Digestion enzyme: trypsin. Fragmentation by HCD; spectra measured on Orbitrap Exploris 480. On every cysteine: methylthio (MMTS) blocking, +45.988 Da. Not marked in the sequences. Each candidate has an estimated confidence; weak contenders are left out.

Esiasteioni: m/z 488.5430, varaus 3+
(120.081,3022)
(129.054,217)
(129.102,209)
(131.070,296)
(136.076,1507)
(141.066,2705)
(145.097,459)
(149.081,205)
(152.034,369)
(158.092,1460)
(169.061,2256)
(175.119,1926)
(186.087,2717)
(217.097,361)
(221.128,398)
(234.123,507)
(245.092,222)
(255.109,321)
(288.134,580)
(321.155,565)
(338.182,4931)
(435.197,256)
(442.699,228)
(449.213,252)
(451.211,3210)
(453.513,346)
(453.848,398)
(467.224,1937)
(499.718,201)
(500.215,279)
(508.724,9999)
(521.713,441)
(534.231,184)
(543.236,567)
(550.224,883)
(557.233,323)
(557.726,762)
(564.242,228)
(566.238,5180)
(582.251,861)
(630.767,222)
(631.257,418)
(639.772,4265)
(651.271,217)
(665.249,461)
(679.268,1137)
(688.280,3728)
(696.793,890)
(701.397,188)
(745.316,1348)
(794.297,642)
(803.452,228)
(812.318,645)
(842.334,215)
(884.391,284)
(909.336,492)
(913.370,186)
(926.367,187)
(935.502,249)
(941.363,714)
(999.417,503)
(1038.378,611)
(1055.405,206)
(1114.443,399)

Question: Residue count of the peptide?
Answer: 11 residues in total.

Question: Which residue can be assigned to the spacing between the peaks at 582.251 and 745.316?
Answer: The match is tyrosine (Y): gap 163.065, residue mass 163.063.

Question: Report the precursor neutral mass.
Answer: Multiplying (m/z − 1.00728) by 3 gives a neutral mass of 1462.607 Da.

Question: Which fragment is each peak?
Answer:
  120.081 imm F
  136.076 imm Y
  158.092 a2
  169.061 b2-NH3
  175.119 y1
  186.087 b2
  321.155 y2-NH3
  338.182 y2
  435.197 int. DRY
  442.699 y6-NH3^2
  449.213 y3-H2O
  451.211 y6^2
  467.224 y3
  499.718 y7-H2O^2
  500.215 y7-NH3^2
  508.724 y7^2
  534.231 int. FN(+0.98)DR
  550.224 int. N(+0.98)DRY
  557.233 y8-H2O^2
  557.726 y8-NH3^2
  564.242 y4-H2O
  566.238 y8^2
  582.251 y4
  630.767 y9-H2O^2
  631.257 y9-NH3^2
  639.772 y9^2
  688.280 y10-NH3^2
  696.793 y10^2
  745.316 y5
  884.391 y6-NH3
  999.417 y7-NH3
  1114.443 y8-NH3

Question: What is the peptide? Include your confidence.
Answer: ANFN(+0.98)DRYDEYR (confidence 99%)

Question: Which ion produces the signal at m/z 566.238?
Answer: m/z 566.238, ion y8^2, the last 8 residues (NDRYDEYR), charge 2+.

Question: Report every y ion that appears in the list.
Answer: y1, y2, y3, y4, y5, y6, y7, y8, y9 and y10.

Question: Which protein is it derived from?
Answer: 60S ribosomal protein L7a (AXG93_3825s1270, A0A176W861), residues 221 to 231; it is shared, with other genes numbering 1.

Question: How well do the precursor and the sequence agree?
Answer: theoretical_mz=488.5444; error=-2.8 ppm.